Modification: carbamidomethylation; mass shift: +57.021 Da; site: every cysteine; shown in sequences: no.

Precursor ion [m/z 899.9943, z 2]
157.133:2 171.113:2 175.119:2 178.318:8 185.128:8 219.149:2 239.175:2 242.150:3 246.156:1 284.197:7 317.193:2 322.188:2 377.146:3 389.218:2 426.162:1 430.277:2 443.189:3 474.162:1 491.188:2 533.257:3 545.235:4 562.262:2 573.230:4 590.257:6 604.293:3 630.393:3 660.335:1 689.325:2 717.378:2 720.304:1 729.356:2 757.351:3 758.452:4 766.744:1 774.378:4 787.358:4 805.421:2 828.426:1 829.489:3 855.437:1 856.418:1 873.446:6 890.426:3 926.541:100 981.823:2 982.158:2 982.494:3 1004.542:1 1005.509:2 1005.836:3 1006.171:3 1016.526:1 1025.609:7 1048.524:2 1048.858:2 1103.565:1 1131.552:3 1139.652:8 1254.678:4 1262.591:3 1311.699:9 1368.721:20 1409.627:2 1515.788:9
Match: LAVFGGDNVPAGASLLAAR, 99%
Mods: none
Formula: C80H131N23O24
Matched intensity: 69%
Bonds covered: 15 of 18
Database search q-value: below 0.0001
Precursor neutral mass: 1797.974 Da
What each peak is: y10 926.541 | y15 1368.721 | y16 1515.788 | y14 1311.699 | y12 1139.652 | b2 185.128 | b3 284.197 | y11 1025.609 | b9 873.446 | y13 1254.678 | y8 758.452 | b8 774.378 | b8-NH3 757.351 | y9 829.489 | int FGGD 377.146 | y6 630.393 | y3 317.193 | y1 175.119 | int AV 171.113 | y4 430.277 | a2 157.133 | y2 246.156 | b9-NH3 856.418 | b7 660.335 | b9-H2O 855.437

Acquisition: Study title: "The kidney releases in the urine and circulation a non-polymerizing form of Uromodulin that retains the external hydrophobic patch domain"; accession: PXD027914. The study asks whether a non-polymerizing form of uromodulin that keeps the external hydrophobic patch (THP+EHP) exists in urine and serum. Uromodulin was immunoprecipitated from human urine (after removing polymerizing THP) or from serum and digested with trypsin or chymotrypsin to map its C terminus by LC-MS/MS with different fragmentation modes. Digest: trypsin. Fragmentation used: HCD.